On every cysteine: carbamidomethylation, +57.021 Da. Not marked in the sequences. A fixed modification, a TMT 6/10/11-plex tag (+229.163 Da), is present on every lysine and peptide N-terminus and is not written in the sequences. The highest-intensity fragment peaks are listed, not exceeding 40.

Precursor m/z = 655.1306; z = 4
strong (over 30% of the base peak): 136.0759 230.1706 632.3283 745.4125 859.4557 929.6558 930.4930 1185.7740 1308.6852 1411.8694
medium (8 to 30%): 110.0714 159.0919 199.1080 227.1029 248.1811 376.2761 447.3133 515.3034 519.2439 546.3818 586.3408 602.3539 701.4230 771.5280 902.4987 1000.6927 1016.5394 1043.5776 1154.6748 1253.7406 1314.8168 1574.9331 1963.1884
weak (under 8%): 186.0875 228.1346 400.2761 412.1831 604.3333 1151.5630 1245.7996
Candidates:
- CELINALYPEGQAPVKK (confidence 0.99)
Modified residues: only the fixed ones; Error: +0.6 ppm; Explained intensity: 70%; Backbone bonds with an ion: 12 of 16; Protein's organism: Homo sapiens; Residues the ladder does not order: C1-E2, G11-Q12, P14-K16
Marked peaks: {"136.0759": "imm Y", "186.0875": "int(NA)", "199.1080": "int(PE-CO)", "227.1029": "int(PE)", "228.1346": "int(IN)", "230.1706": "whole tag", "376.2761": "y1", "412.1831": "int(PEGQ)", "519.2439": "b2", "604.3333": "a3", "632.3283": "b3", "745.4125": "b4", "859.4557": "b5", "902.4987": "a6", "929.6558": "y4", "930.4930": "b6", "1000.6927": "y5", "1043.5776": "b7", "1185.7740": "y7", "1314.8168": "y8", "1411.8694": "y9", "1574.9331": "y10"}

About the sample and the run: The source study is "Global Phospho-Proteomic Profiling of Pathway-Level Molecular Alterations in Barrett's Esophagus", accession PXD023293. The biological source of the sample is Homo sapiens. Experimental condition: material: esophageal biopsy; multiplexed: Barrett's esophagus, paired adjacent normal and non-Barrett's control biopsies. Proteins were proteolysed with trypsin. Instrument: Q Exactive HF-X. The software merged each recognised isotope cluster into one peak at charge 1.